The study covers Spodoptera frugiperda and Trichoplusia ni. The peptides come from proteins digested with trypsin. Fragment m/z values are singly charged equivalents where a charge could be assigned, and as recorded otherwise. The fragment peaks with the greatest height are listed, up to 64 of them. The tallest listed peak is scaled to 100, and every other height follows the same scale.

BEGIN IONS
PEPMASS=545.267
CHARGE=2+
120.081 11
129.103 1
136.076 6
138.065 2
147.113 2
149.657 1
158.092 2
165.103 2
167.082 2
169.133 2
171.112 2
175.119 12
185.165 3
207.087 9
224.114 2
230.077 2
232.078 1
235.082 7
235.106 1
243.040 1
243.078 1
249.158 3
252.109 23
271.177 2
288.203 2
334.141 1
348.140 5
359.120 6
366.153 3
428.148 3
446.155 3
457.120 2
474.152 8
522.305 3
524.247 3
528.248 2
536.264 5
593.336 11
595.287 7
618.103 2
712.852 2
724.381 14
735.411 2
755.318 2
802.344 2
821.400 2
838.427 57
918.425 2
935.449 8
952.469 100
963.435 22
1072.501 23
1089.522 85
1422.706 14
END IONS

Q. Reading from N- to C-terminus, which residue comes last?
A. Arginine (R).

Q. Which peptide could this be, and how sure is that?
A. HNNMASFIR (prob. 0.99)

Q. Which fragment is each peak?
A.
120.081  Imm-F
158.092  y1-NH3
175.119  y1
224.114  a2
235.082  b2-NH3
235.106  internal SF
252.109  b2
271.177  y2-NH3
288.203  y2
348.140  b3-H2O
366.153  b3
522.305  y4
536.264  p-H2O²⁺
593.336  y5
724.381  y6
821.400  y7-NH3
838.427  y7
935.449  y8-NH3
952.469  y8
1089.522  p